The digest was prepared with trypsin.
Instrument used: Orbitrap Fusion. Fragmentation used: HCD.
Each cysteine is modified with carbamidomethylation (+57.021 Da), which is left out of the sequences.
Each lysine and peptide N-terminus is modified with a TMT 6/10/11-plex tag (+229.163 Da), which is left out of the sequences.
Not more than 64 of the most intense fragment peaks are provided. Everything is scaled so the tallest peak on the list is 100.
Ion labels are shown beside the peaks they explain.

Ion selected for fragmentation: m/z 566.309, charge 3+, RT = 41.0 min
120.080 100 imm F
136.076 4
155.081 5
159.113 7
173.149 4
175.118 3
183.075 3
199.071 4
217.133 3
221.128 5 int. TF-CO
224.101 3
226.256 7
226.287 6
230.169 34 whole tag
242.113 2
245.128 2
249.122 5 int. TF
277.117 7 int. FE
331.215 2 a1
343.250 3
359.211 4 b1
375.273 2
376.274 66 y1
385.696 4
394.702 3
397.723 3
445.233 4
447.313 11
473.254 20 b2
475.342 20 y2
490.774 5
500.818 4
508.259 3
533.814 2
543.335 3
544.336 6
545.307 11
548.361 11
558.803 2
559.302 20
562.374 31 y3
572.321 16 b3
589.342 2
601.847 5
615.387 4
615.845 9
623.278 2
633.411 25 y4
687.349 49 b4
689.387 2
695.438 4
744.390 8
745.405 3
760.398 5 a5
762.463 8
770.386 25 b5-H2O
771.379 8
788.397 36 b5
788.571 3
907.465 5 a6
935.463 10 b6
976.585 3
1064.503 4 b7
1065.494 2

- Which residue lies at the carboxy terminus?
  Lysine [K].

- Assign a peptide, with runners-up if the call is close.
  ENVDTFEASVK
How sure: 99%

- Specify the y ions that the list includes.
  y1, y2, y3 and y4.